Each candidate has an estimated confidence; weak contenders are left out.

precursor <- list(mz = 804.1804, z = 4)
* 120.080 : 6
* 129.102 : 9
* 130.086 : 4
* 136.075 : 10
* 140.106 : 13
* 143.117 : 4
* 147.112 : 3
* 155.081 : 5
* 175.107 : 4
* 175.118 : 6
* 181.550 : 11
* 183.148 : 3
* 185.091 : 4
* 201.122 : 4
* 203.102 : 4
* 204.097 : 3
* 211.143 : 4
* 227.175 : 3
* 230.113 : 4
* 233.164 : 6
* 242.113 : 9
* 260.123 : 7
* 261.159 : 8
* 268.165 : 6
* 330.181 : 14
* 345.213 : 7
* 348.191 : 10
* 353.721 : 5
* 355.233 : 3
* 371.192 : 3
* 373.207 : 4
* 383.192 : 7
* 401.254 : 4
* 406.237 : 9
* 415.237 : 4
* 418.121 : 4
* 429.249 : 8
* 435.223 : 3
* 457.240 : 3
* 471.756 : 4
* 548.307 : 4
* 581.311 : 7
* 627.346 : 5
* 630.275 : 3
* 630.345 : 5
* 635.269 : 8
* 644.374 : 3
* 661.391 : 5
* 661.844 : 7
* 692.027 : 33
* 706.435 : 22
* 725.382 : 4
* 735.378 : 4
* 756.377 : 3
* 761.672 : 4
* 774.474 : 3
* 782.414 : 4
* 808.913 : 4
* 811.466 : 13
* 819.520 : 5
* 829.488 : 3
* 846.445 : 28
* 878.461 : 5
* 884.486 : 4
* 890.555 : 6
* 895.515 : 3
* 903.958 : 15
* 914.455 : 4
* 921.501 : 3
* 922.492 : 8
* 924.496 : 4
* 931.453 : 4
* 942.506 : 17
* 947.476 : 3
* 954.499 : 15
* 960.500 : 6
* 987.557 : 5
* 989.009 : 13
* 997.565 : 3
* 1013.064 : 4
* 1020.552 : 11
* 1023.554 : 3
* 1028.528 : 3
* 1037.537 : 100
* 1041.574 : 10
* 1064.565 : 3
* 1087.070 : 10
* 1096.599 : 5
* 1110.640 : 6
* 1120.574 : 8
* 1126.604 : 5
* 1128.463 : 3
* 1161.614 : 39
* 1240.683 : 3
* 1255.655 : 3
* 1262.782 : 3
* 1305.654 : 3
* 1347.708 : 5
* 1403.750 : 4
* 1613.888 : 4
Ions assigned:
m/z 175.118: y(1)
m/z 954.499: y(8)
m/z 661.844: y(11)^2+
m/z 782.414: y(13)^2+
m/z 846.445: y(15)^2+
m/z 903.958: y(16)^2+
m/z 960.500: y(17)^2+
m/z 989.009: y(18)^2+
m/z 1037.537: y(19)^2+
m/z 692.027: y(19)^3+
m/z 1087.070: y(20)^2+
m/z 201.122: b(2)
m/z 457.240: b(4)
m/z 627.346: b(6)
m/z 811.466: b(7)
m/z 406.237: b(7)^2+
m/z 942.506: b(8)
m/z 471.756: b(8)^2+
m/z 1041.574: b(9)
m/z 1305.654: y(11)-NH3
m/z 1028.528: y(19)-H2O^2+
m/z 924.496: b(8)-H2O
m/z 155.081: internal PG
m/z 183.148: internal IP-CO
m/z 185.091: internal PS
m/z 211.143: internal IP
m/z 230.113: internal TQ
m/z 268.165: internal PGL
m/z 355.233: internal GLK(prop)
m/z 371.192: internal QEL
m/z 383.192: internal PGLD
m/z 415.237: internal K(prop)MV
m/z 429.249: internal LK(prop)M
Best match: VTQQGLK(prop)MVVPGLDGAQIPRDPSQQELPR
Est. probability: 0.90
Monoisotopic mass: 3212.6976 Da | Precursor error: -1.6 ppm | Intensity explained: 48% | Bond coverage: 15 of 28 | Source protein: Fatty acid synthase (FASN, P49327) | Position in protein: 1152-1180

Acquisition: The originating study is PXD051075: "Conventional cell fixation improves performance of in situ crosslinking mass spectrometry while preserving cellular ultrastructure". Organisms in this study: Escherichia coli and Homo sapiens. Sample conditions: strain: A549; material: cells; treatment: no fixation; dose: 1 mM labeling reagent; time: 30 min labeling; medium: Ham's F-12K with 10% FBS. Peptides were generated by digestion with trypsin. Mass spectrometer Orbitrap Eclipse, fragmentation HCD.